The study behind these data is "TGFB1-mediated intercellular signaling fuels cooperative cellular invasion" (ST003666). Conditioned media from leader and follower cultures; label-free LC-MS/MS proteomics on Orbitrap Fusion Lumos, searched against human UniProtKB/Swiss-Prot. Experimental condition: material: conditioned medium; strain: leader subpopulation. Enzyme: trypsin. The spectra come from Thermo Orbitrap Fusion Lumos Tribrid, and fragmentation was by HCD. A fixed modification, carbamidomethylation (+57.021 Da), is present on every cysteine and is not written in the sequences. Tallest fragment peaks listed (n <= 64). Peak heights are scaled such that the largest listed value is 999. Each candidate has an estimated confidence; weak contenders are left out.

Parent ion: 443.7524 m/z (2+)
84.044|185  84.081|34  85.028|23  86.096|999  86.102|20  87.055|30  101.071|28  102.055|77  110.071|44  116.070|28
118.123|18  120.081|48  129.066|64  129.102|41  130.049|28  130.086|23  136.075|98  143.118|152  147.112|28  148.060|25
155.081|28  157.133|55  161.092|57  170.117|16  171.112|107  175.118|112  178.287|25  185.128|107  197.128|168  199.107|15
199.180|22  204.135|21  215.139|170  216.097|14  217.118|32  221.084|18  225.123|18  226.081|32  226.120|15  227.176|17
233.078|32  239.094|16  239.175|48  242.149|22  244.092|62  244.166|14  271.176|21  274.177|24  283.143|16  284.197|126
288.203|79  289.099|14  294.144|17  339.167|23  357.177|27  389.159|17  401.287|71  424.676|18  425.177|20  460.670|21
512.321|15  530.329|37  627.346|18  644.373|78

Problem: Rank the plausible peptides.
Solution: EINEIIR, 98%

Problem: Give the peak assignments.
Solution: Imm-L/I at 86.096 | Imm-E-H2O at 84.044 | a2+ at 215.139 | y1+ at 175.118 | y2+ at 288.203 | y5+ at 644.373 | a1+ at 102.055 | y3+ at 401.287 | int(NE) at 244.092 | y4+ at 530.329 | int(NE-H2O) at 226.081 | Imm-N at 87.055 | b3+ at 357.177 | b3-H2O+ at 339.167 | int(II-CO) at 199.180 | y2-NH3+ at 271.176 | y5-NH3+ at 627.346 | b2-H2O+ at 225.123 | int(II) at 227.176 | y4-H2O+ at 512.321 | int(NE-CO) at 216.097